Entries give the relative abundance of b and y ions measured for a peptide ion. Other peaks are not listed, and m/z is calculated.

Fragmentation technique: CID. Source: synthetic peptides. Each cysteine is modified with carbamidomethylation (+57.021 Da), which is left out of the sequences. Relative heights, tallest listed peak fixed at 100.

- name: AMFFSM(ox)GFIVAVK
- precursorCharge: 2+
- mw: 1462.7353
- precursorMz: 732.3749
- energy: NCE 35
idx	mz	rel_int	assignment
1	246.181	6	y2
2	317.218	27	y3
3	350.153	14	b3
4	367.234	3	y7(2+)
5	416.287	86	y4
6	484.268	14	y9(2+)
7	497.222	8	b4
8	529.371	70	y5
9	584.254	30	b5
10	631.336	100	y11(2+)
11	676.439	62	y6
12	696.856	10	y12(2+)
13	788.311	9	b7
14	880.496	59	y8
15	935.379	35	b8
16	967.528	38	y9
17	1048.463	18	b9
18	1114.597	21	y10
19	1147.531	27	b10
20	1218.569	23	b11
21	1261.665	6	y11
22	1317.637	38	b12

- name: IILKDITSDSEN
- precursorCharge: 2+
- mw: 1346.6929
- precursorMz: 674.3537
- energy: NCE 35
idx	mz	rel_int	assignment
1	227.175	19	b2
2	262.103	4	y2
3	340.259	9	b3
4	349.135	10	y3
5	399.260	1	b7(2+)
6	464.162	12	y4
7	468.354	8	b4
8	500.290	4	b9(2+)
9	543.806	14	b10(2+)
10	551.194	49	y5
11	561.270	21	y10(2+)
12	583.381	9	b5
13	608.327	31	b11(2+)
14	652.242	69	y6
15	696.465	100	b6
16	765.326	5	y7
17	797.513	100	b7
18	880.353	16	y8
19	884.545	37	b8
20	999.572	45	b9
21	1008.448	15	y9
22	1086.604	25	b10
23	1121.532	52	y10
24	1215.647	48	b11
25	1234.616	1	y11

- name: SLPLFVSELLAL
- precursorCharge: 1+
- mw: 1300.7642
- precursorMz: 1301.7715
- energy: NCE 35
idx	mz	rel_int	assignment
1	411.260	15	b4
2	429.307	1	y4
3	558.329	19	b5
4	558.350	19	y5
5	645.382	1	y6
6	657.397	1	b6
7	744.429	2	b7
8	744.450	2	y7
9	873.472	12	b8
10	891.519	4	y8
11	986.556	12	b9
12	1004.603	1	y9
13	1099.640	25	b10
14	1101.655	5	y10
15	1170.677	100	b11
16	1214.740	2	y11

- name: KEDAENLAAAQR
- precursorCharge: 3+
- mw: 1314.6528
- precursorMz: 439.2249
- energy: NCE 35
idx	mz	rel_int	assignment
1	129.576	4	b2(2+)
2	152.092	1	y2(2+)
3	175.119	2	y1
4	187.611	1	y3(2+)
5	222.608	1	b4(2+)
6	223.130	12	y4(2+)
7	258.145	1	b2
8	258.648	24	y5(2+)
9	287.129	1	b5(2+)
10	303.178	11	y2
11	372.212	3	y7(2+)
12	373.172	1	b3
13	374.215	43	y3
14	400.693	88	b7(2+)
15	444.209	2	b4
16	445.252	100	y4
17	471.730	30	b9(2+)
18	472.251	16	y9(2+)
19	507.249	8	b10(2+)
20	516.289	58	y5
21	529.765	1	y10(2+)
22	571.278	4	b11(2+)
23	573.251	4	b5
24	594.286	1	y11(2+)
25	629.373	2	y6
26	687.294	30	b6
27	743.416	8	y7
28	800.378	30	b7
29	871.416	6	b8
30	872.458	3	y8
31	942.453	1	b9
32	943.496	1	y9
33	1013.490	1	b10

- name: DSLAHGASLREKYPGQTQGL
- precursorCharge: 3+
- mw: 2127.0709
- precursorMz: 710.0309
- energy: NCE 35
idx	mz	rel_int	assignment
1	203.066	1	b2
2	316.150	7	b3
3	317.182	2	y3
4	370.172	1	b8(2+)
5	387.187	6	b4
6	418.230	2	y4
7	496.264	9	y9(2+)
8	524.246	15	b5
9	546.288	1	y5
10	560.785	2	y10(2+)
11	569.286	4	b11(2+)
12	581.268	44	b6
13	603.310	3	y6
14	633.333	16	b12(2+)
15	638.836	3	y11(2+)
16	652.305	4	b7
17	700.362	38	y7
18	714.865	4	b13(2+)
19	739.337	9	b8
20	763.392	3	b14(2+)
21	774.412	9	y14(2+)
22	791.902	4	b15(2+)
23	802.923	90	y15(2+)
24	852.421	1	b9
25	855.932	27	b16(2+)
26	863.426	15	y8
27	871.453	100	y16(2+)
28	906.971	60	y17(2+)
29	963.513	11	y18(2+)
30	970.485	15	b18(2+)
31	991.521	2	y9
32	998.995	5	b19(2+)
33	1008.522	5	b10
34	1120.563	1	y10
35	1137.565	2	b11
36	1265.660	1	b12
37	1276.664	1	y11
38	1389.749	1	y12
39	1428.723	1	b13
40	1476.781	1	y13

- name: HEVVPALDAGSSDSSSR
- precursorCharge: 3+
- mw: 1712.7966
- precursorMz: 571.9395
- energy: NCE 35
idx	mz	rel_int	assignment
1	175.095	1	y3(2+)
2	175.119	1	y1
3	218.611	1	y4(2+)
4	233.126	1	b4(2+)
5	262.151	9	y2
6	267.109	2	b2
7	276.125	1	y5(2+)
8	281.653	3	b5(2+)
9	317.171	3	b6(2+)
10	319.641	1	y6(2+)
11	349.183	12	y3
12	363.157	1	y7(2+)
13	366.177	2	b3
14	373.713	37	b7(2+)
15	391.667	2	y8(2+)
16	427.186	15	y9(2+)
17	431.227	46	b8(2+)
18	436.215	22	y4
19	465.246	48	b4
20	466.745	100	b9(2+)
21	484.699	11	y10(2+)
22	495.256	64	b10(2+)
23	538.772	39	b11(2+)
24	541.241	4	y11(2+)
25	551.242	45	y5
26	562.298	5	b5
27	582.288	3	b12(2+)
28	625.286	4	y13(2+)
29	633.336	49	b6
30	638.274	43	y6
31	639.802	23	b13(2+)
32	674.821	3	y14(2+)
33	683.318	24	b14(2+)
34	724.355	1	y15(2+)
35	725.306	38	y7
36	726.834	21	b15(2+)
37	746.420	34	b7
38	782.328	71	y8
39	788.876	1	y16(2+)
40	853.365	7	y9
41	861.446	44	b8
42	932.484	12	b9
43	968.392	7	y10
44	989.505	2	b10
45	1076.537	1	b11
46	1081.476	1	y11
47	1249.566	1	y13

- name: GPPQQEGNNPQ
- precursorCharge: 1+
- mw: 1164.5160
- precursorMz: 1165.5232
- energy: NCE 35
idx	mz	rel_int	assignment
1	358.172	1	y3
2	380.193	3	b4
3	508.251	8	b5
4	637.294	27	b6
5	658.279	12	y6
6	694.315	7	b7
7	786.338	15	y7
8	808.358	24	b8
9	914.396	4	y8
10	922.401	100	b9
11	1011.449	49	y9
12	1019.454	18	b10
13	1108.502	9	y10

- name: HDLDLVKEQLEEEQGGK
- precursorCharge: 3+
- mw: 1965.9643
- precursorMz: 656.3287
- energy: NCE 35
idx	mz	rel_int	assignment
1	195.111	3	y4(2+)
2	204.134	1	y2
3	241.106	2	b4(2+)
4	253.093	28	b2
5	261.156	10	y3
6	297.648	1	b5(2+)
7	324.153	2	y6(2+)
8	347.182	2	b6(2+)
9	366.177	7	b3
10	389.214	9	y4
11	411.229	3	b7(2+)
12	445.217	2	y8(2+)
13	475.751	13	b8(2+)
14	481.204	34	b4
15	509.246	6	y9(2+)
16	518.257	19	y5
17	539.780	13	b9(2+)
18	573.767	13	y10(2+)
19	594.288	30	b5
20	596.322	18	b10(2+)
21	647.299	99	y6
22	660.843	2	b11(2+)
23	687.349	31	y12(2+)
24	693.357	79	b6
25	725.365	8	b12(2+)
26	776.342	51	y7
27	789.886	10	b13(2+)
28	801.404	20	y14(2+)
29	821.452	15	b7
30	853.915	28	b14(2+)
31	857.947	75	y15(2+)
32	889.426	45	y8
33	910.937	18	b16(2+)
34	915.460	100	y16(2+)
35	950.494	4	b8
36	1017.485	17	y9
37	1078.553	2	b9
38	1146.527	30	y10
39	1191.637	2	b10
40	1274.622	6	y11
41	1320.679	2	b11
42	1449.722	1	b12
43	1486.775	1	y13
44	1578.765	1	b13

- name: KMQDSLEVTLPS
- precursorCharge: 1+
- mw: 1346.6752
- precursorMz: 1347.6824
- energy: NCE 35
idx	mz	rel_int	assignment
1	388.201	1	b3
2	417.234	1	y4
3	503.228	1	b4
4	516.303	1	y5
5	590.260	1	b5
6	645.345	1	y6
7	703.344	2	b6
8	758.429	1	y7
9	832.387	4	b7
10	845.461	1	y8
11	931.455	16	b8
12	960.488	1	y9
13	1032.503	10	b9
14	1088.547	1	y10
15	1145.587	100	b10
16	1219.588	1	y11
17	1242.640	4	b11

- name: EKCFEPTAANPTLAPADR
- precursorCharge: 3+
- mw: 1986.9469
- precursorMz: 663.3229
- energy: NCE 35
idx	mz	rel_int	assignment
1	258.145	6	b2
2	265.140	1	y5(2+)
3	283.126	2	b4(2+)
4	290.146	1	y2
5	321.682	3	y6(2+)
6	361.183	6	y3
7	372.206	4	y7(2+)
8	396.173	1	b6(2+)
9	418.175	6	b3
10	420.732	62	y8(2+)
11	446.697	4	b7(2+)
12	458.236	47	y4
13	477.754	17	y9(2+)
14	482.216	7	b8(2+)
15	513.272	7	y10(2+)
16	529.273	42	y5
17	548.791	6	y11(2+)
18	565.244	18	b4
19	574.756	31	b10(2+)
20	599.315	20	y12(2+)
21	642.357	100	y6
22	673.806	4	b12(2+)
23	694.286	17	b5
24	712.362	12	y14(2+)
25	730.348	24	b13(2+)
26	743.405	18	y7
27	765.867	35	b14(2+)
28	791.339	7	b6
29	814.393	7	b15(2+)
30	840.457	50	y8
31	892.387	6	b7
32	907.425	9	b17(2+)
33	954.500	7	y9
34	963.424	3	b8
35	1025.537	2	y10
36	1034.461	8	b9
37	1096.575	4	y11
38	1148.504	19	b10
39	1197.622	4	y12
40	1294.675	1	y13

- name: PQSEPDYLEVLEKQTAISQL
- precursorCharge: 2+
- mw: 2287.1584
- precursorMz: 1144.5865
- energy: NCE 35
idx	mz	rel_int	assignment
1	347.193	7	y3
2	442.193	59	b4
3	460.277	16	y4
4	531.314	11	y5
5	539.246	7	b5
6	615.359	8	y11(2+)
7	632.361	15	y6
8	654.273	60	b6
9	736.422	7	y13(2+)
10	760.420	19	y7
11	764.880	7	b13(2+)
12	817.336	44	b7
13	828.909	13	b14(2+)
14	875.467	5	y15(2+)
15	879.433	17	b15(2+)
16	888.515	81	y8
17	914.952	22	b16(2+)
18	930.420	56	b8
19	971.494	49	b17(2+)
20	988.515	14	y17(2+)
21	1015.010	46	b18(2+)
22	1017.557	86	y9
23	1032.031	22	y18(2+)
24	1059.463	78	b9
25	1130.642	100	y10
26	1158.531	68	b10
27	1229.710	63	y11
28	1271.615	52	b11
29	1358.753	50	y12
30	1400.658	56	b12
31	1471.837	25	y13
32	1528.753	26	b13
33	1634.900	65	y14
34	1656.812	26	b14
35	1749.927	5	y15
36	1757.859	24	b15
37	1828.896	31	b16
38	1846.980	70	y16
39	1941.980	16	b17
40	1976.022	5	y17